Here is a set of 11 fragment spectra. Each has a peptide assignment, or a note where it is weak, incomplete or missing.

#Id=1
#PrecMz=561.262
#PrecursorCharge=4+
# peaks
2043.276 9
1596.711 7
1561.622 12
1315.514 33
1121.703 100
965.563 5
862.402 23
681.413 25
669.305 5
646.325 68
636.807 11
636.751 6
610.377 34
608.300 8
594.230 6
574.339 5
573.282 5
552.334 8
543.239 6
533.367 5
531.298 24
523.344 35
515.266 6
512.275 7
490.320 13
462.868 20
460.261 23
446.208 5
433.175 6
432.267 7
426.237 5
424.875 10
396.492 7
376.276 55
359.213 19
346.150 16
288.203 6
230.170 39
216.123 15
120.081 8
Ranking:
1. [TMT6plex]-ETADTDTADQVM[Oxidation]ASFK[TMT6plex] with a calcium ion in place of two protons (+37.947 Da); the site is not settled 90%
Precursor neutral mass: 2241.019 Da
Peak identities: 646.325 b4, 376.276 y1, 230.170 whole tag, 523.344 y2, 610.377 y3, 1315.514 b10, 681.413 y4, 531.298 b3, 460.261 b2, 862.402 b6, 359.213 b1, 1561.622 b12, 120.081 imm. F, 432.267 a2, 1596.711 y12, 446.208 internal QVM[Oxidation]A

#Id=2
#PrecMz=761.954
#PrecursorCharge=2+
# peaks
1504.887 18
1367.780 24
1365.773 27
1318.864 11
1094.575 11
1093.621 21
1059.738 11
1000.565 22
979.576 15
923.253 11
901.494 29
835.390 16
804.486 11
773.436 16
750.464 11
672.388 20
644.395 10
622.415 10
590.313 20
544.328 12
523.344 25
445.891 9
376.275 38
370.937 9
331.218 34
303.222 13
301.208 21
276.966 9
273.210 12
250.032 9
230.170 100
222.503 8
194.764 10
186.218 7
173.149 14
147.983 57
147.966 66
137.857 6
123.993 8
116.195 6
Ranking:
1. [TMT6plex]-TVNQTQVFK[TMT6plex] 99%
PTMs: a TMT 6/10/11-plex tag on the N-terminus and a TMT 6/10/11-plex tag on K9
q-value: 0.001
Precursor neutral mass: 1521.893 Da
Peptide ends: one end was not made by the enzyme
Residues whose order the peaks leave open: none
Peak identities: 230.170 whole tag, 376.275 y1, 331.218 b1, 901.494 b6, 523.344 y2, 1000.565 b7, 1093.621 y7, 672.388 b4, 773.436 b5, 979.576 y6, 303.222 a1, 544.328 b3, 750.464 y4, 644.395 a4, 622.415 y3

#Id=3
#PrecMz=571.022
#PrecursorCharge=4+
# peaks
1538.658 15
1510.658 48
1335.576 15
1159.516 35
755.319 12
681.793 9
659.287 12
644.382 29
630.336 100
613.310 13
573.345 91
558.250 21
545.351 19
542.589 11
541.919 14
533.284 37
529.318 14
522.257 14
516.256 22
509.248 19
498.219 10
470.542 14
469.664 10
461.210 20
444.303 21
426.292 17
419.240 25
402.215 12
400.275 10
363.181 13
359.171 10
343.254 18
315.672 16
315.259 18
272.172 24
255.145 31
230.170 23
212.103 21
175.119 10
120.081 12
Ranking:
1. [TMT6plex]-LTEAQSFDYSEIPNFPR plus a calcium ion in place of two protons (+37.947 Da), site not determined 90%
Precursor neutral mass: 2280.059 Da
Peak identities: 630.336 y5, 573.345 b3, 1510.658 a11, 533.284 y4, 1159.516 b8, 255.145 y2-NH3, 644.382 b4, 419.240 y3, 272.172 y2, 230.170 whole tag, 516.256 y4-NH3, 212.103 internal PN, 444.303 b2, 545.351 a3, 343.254 b1, 315.259 a1, 426.292 b2-H2O, 315.672 y5 2+, 1538.658 b11, 613.310 y5-NH3, 755.319 y12 2+, 120.081 imm. F, 402.215 y3-NH3, 175.119 y1, 359.171 internal PNF

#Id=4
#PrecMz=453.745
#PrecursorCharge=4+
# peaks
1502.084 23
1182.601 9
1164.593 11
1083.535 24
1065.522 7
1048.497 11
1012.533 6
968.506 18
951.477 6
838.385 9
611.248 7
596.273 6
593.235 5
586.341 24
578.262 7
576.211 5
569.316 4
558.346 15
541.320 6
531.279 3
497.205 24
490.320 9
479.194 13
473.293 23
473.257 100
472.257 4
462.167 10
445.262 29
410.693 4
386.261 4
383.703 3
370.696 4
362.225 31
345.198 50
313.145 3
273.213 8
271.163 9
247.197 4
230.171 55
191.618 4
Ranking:
1. [TMT6plex]-DQIVDLTVGNNK[TMT6plex] plus a calcium ion in place of two protons (+37.947 Da), site not determined 90%
Precursor neutral mass: 1810.951 Da
Peak identities: 473.257 b2, 230.171 whole tag, 345.198 b1, 445.262 a2, 586.341 b3, 473.293 y2-NH3, 558.346 a3, 838.385 b5, 490.320 y2, 951.477 b6, 569.316 b3-NH3

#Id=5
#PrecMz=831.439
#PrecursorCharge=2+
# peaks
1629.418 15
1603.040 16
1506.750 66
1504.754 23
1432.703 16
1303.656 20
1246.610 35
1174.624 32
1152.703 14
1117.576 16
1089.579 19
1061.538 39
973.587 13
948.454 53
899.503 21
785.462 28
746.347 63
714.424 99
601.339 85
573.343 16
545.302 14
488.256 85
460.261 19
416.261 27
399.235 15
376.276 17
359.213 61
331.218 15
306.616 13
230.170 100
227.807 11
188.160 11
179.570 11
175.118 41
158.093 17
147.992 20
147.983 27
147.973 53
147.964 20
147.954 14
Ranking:
1. [TMT6plex]-EELIANW[Dioxidation]EQIR 90%
PTMs: a TMT 6/10/11-plex tag on the N-terminus and dioxidation on W7
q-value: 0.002
Precursor neutral mass: 1660.863 Da
Residues whose order the peaks leave open: Q9-I10
Peak identities: 230.170 whole tag, 714.424 b4, 488.256 b2, 601.339 b3, 746.347 y5-NH3, 359.213 b1, 948.454 y7, 175.118 y1, 1061.538 y8, 1246.610 b8, 1174.624 y9, 785.462 b5, 416.261 y3, 899.503 b6, 1303.656 y10, 1089.579 a7, 460.261 a2, 158.093 y1-NH3, 573.343 a3, 1117.576 b7, 399.235 y3-NH3, 331.218 a1, 545.302 y4

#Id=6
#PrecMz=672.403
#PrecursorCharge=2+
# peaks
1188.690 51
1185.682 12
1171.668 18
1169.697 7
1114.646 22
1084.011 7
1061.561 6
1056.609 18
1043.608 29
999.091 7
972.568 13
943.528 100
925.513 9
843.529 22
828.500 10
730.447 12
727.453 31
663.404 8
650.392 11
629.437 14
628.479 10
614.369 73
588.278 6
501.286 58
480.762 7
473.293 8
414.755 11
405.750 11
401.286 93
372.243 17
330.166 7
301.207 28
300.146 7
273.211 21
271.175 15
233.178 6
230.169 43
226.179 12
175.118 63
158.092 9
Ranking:
1. [TMT6plex]-AAEIITDLLR 90%
PTMs: a TMT 6/10/11-plex tag on the N-terminus
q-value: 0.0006
Precursor neutral mass: 1342.791 Da
Peptide ends: one end was not made by the enzyme
Residues whose order the peaks leave open: none
Peak identities: 943.528 b7, 401.286 y3, 614.369 b4, 175.118 y1, 501.286 b3, 230.169 whole tag, 727.453 b5, 1043.608 y9, 301.207 b1, 843.529 y7, 273.211 a1, 1056.609 b8, 372.243 b2, 271.175 y2-NH3, 972.568 y8, 730.447 y6, 828.500 b6, 925.513 b7-H2O, 158.092 y1-NH3, 663.404 precursor-H2O 2+, 473.293 a3, 330.166 internal ITD, 1169.697 b9

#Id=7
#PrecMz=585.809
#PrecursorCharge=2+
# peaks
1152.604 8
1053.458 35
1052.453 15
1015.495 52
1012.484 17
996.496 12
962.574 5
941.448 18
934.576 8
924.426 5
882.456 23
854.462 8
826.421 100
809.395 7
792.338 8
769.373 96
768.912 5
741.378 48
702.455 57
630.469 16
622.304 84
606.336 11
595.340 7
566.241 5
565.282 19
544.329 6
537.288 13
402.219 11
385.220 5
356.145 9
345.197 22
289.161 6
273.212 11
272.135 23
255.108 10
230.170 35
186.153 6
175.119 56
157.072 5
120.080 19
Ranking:
1. [TMT6plex]-N[Deamidated]GYGFINR 75%
2. [TMT6plex]-N[Deamidated]GYGFLNR 25%
Precursor neutral mass: 1169.603 Da
Peak identities (first sequence): 826.421 y7, 769.373 b5, 622.304 b4, 175.119 y1, 741.378 a5, 230.170 whole tag, 882.456 b6, 272.135 y2-NH3, 345.197 b1, 120.080 imm. F, 565.282 b3, 537.288 a3, 996.496 b7, 402.219 b2, 606.336 y5, 854.462 a6, 809.395 y7-NH3, 289.161 y2, 385.220 y3-NH3

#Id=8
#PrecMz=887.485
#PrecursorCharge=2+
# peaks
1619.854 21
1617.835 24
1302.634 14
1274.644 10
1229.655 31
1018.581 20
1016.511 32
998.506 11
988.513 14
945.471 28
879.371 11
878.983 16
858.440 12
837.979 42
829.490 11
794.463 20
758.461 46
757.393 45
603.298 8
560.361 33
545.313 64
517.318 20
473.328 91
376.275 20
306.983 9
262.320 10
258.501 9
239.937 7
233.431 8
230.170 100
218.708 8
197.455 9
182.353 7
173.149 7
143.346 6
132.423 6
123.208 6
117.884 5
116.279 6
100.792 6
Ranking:
1. [TMT6plex]-SK[Succinyl]PDTSAPTSPK[TMT6plex] 90%
PTMs: a TMT 6/10/11-plex tag on the N-terminus, succinylation on K2 and a TMT 6/10/11-plex tag on K12
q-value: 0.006
Precursor neutral mass: 1772.955 Da
Residues whose order the peaks leave open: S1-K2, P3-D4, P8-T9
Peak identities: 230.170 whole tag, 473.328 y2, 545.313 b2, 758.461 y5, 757.393 b4, 560.361 y3, 1016.511 b7, 1229.655 y10, 945.471 b6, 517.318 a2, 376.275 y1, 988.513 a7, 858.440 b5, 998.506 b7-H2O, 829.490 y6

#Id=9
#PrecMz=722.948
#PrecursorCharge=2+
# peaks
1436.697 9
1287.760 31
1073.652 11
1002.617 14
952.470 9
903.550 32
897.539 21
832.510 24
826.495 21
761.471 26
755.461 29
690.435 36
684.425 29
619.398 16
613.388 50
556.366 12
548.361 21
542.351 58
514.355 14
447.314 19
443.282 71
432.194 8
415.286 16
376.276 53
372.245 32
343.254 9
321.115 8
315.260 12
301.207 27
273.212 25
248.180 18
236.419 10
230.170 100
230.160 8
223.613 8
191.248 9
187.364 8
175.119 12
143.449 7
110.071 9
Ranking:
1. [TMT6plex]-AAAVAAAAATAK[TMT6plex] 99%
PTMs: a TMT 6/10/11-plex tag on the N-terminus and a TMT 6/10/11-plex tag on K12
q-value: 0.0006
Precursor neutral mass: 1443.881 Da
Peptide ends: one end was not made by the enzyme
Residues whose order the peaks leave open: none
Peak identities: 230.170 whole tag, 443.282 b3, 542.351 b4, 376.276 y1, 613.388 b5, 690.435 y5, 372.245 b2, 903.550 y8, 755.461 b7, 684.425 b6, 301.207 b1, 761.471 y6, 273.212 a1, 832.510 y7, 897.539 b9, 826.495 b8, 548.361 y3, 447.314 y2, 415.286 a3, 619.398 y4, 1002.617 y9, 514.355 a4, 1073.652 y10

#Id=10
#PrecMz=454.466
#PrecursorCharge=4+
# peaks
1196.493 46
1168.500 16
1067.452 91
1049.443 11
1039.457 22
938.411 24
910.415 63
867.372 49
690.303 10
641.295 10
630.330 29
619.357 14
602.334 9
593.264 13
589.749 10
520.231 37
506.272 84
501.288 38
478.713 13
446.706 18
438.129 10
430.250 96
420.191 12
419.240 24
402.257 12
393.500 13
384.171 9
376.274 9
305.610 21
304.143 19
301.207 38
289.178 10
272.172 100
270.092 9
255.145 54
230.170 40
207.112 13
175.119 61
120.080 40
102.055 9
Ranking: unknown
Precursor neutral mass: 1813.835 Da

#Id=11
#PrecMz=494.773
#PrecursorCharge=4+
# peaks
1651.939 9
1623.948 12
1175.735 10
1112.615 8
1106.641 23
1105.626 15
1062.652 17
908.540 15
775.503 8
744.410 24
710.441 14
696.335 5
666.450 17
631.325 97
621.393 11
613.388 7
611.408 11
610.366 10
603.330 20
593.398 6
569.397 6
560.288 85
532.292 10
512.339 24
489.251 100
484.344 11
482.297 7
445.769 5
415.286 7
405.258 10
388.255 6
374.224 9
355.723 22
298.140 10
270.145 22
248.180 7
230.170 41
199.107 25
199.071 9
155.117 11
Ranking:
1. [TMT6plex]-SGDAAIVEMVP[Oxidation]GK[TMT6plex]PM 25%
2. [TMT6plex]-SGDAAIVEM[Oxidation]VPGK[TMT6plex]PM 10%
Precursor neutral mass: 1975.063 Da
Peak identities (first sequence): 489.251 b3, 631.325 b5, 560.288 b4, 230.170 whole tag, 744.410 b6, 512.339 internal GK[TMT6plex]P, 270.145 internal VP[Oxidation]G, 603.330 a5, 532.292 a4, 374.224 b2, 415.286 internal GK[TMT6plex]

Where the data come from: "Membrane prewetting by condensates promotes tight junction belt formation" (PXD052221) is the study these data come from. Sample species: Canis lupus familiaris. The peptides result from digestion with trypsin. Data were collected on Orbitrap Fusion Lumos.